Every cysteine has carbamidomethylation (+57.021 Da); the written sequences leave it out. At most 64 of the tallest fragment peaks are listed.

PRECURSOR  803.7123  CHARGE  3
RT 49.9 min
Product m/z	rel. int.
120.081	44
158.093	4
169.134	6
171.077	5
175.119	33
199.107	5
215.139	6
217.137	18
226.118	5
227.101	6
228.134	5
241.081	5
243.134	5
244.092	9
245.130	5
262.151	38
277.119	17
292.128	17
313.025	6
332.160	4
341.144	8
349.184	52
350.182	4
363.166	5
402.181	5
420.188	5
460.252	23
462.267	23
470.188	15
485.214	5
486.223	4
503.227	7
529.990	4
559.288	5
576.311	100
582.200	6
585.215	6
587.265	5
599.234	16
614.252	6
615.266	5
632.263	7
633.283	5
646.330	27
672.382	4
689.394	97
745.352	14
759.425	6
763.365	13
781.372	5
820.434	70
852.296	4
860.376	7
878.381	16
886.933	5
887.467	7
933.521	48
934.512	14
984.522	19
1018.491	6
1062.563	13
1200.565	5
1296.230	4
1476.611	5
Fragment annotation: 120.081 -> imm F, 158.093 -> y1-NH3, 175.119 -> y1, 199.107 -> PE-CO internal, 215.139 -> EI-CO internal, 217.137 -> LM-CO internal, 227.101 -> PE internal, 228.134 -> LN internal, 243.134 -> EI internal, 244.092 -> EN internal, 245.130 -> LM internal, 262.151 -> y2, 292.128 -> b3, 332.160 -> y3-NH3, 341.144 -> PEN internal, 349.184 -> y3, 363.166 -> b4, 402.181 -> b5-H2O, 420.188 -> b5, 462.267 -> y4, 470.188 -> PENE internal, 503.227 -> b6-H2O, 559.288 -> y5-NH3, 576.311 -> y5, 599.234 -> PENEE internal, 632.263 -> b7-H2O, 689.394 -> y6, 745.352 -> b8-H2O, 763.365 -> b8, 820.434 -> y7, 860.376 -> b9-H2O, 878.381 -> b9, 933.521 -> y8, 1062.563 -> y9, 1476.611 -> b14
Best candidate: SGFAGTEIDPENEELMLNISSR - 99%
Theoretical neutral mass: 2408.1166 Da
Share of listed intensity explained: 77%
Bonds covered: 14 of 21
From protein: A-kinase anchor protein 9 (AKAP9, Q99996)
Organism: Homo sapiens
Precursor neutral mass: 2408.115 Da
Order not shown by the fragments: S1-F3, T6-I8, P10-E13

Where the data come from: This sample is of Homo sapiens origin. The sample was digested using trypsin. The experiment used HCD for fragmentation.